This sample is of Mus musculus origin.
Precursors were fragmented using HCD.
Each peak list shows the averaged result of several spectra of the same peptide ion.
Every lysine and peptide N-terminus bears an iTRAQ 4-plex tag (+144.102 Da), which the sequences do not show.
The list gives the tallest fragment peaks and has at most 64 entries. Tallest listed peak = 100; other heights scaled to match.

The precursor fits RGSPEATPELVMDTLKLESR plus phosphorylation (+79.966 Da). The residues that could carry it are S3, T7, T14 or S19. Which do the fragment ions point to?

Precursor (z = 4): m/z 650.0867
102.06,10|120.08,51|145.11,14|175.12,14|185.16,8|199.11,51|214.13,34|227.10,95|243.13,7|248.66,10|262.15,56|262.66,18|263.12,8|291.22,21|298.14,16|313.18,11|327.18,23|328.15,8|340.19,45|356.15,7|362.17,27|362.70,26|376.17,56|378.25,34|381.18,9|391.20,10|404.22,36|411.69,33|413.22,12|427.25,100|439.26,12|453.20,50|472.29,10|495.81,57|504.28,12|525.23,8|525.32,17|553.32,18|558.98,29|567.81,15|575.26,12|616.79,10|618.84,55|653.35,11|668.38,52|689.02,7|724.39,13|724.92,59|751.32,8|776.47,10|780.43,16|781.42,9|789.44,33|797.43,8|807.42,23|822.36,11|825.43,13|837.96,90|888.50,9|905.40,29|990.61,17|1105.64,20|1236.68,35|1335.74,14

Site = S3; peptide = RGS(+79.97)PEATPELVMDTLKLESR. The evidence from b5^2+ at 376.17, b6^2+ at 411.69 and b6 at 822.36 fits S3 and not T7. The site that agrees with y7^2+ at 495.81, y11^2+ at 724.92 and y13^2+ at 837.96 is S3 and not T14. Putting the modification on S3 matches y7^2+ at 495.81, y11^2+ at 724.92 and y13^2+ at 837.96; putting it on S19 does not.

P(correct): 99%
Peak identities: 427.25 (b3-H3PO4); 227.10 (PE internal); 837.96 (y13^2+); 724.92 (y11^2+); 495.81 (y7^2+); 376.17 (b5^2+); 262.15 (y2); 618.84 (y9^2+); 668.38 (y10^2+); 199.11 (TP internal); 453.20 (b7-H2O^2+); 340.19 (PEL internal); 1236.68 (y9); 214.13 (b3-H3PO4^2+); 411.69 (b6^2+); 789.44 (y12^2+); 905.40 (b7-H2O); 558.98 (y13^3+); 362.70 (b6-H3PO4^2+); 327.18 (b5-H3PO4^2+); 1105.64 (y8); 262.66 (b4-H3PO4^2+); 553.32 (y8^2+); 990.61 (y7); 298.14 (PEA internal); 780.43 (y12-H2O^2+); 145.11 (intact tag); 1335.74 (y10); 175.12 (y1); 724.39 (b6-H3PO4); 825.43 (b7-H3PO4); 439.26 (PELV internal); 504.28 (y4); 413.22 (b7-H3PO4^2+); 575.26 (b9^2+); 822.36 (b6); 653.35 (b5-H3PO4); 776.47 (y5); 102.06 (immonium E); 391.20 (y3); 263.12 (b3^2+); 525.23 (b3); 751.32 (b5); 328.15 (TPE internal); 243.13 (EL internal)